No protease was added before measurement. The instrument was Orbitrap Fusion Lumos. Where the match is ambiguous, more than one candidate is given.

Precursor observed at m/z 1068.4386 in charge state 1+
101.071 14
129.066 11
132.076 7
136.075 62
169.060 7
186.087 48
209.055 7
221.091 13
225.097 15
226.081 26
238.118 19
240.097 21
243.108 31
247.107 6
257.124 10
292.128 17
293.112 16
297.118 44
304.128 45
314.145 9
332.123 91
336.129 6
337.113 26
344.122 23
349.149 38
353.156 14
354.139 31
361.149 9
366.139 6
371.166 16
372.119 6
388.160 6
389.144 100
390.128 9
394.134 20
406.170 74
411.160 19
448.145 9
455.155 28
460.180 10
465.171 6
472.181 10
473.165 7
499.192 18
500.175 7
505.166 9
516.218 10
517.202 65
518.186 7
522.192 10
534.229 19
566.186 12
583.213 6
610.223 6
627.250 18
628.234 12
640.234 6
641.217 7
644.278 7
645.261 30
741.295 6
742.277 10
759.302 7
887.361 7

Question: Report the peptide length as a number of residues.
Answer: 9 residues in total.

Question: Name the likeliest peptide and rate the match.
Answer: (-17.03)-QGYGQQNQY [confident]

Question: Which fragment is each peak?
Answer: {"101.07": "imm Q", "136.08": "imm Y", "169.06": "b(2)", "292.13": "y(2)-H2O", "304.13": "a(3)", "314.15": "int(GQQ)", "332.12": "b(3)", "349.15": "int(YGQ)", "361.15": "a(4)", "371.17": "int(QQN)", "372.12": "b(4)-NH3", "389.14": "b(4)", "406.17": "y(3)-H2O", "499.19": "b(5)-H2O", "500.18": "b(5)-NH3", "517.20": "b(5)", "534.23": "y(4)-H2O", "627.25": "b(6)-H2O", "628.23": "b(6)-NH3", "645.26": "b(6)", "741.30": "b(7)-H2O", "742.28": "b(7)-NH3", "759.30": "b(7)", "887.36": "b(8)"}

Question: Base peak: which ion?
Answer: The ion b(4) accounts for m/z 389.144: the first 4 residues (QGYG), charge 1+.

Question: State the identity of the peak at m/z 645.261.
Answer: m/z 645.261 is identified as b(6), representing the first 6 residues (QGYGQQ), charge 1+.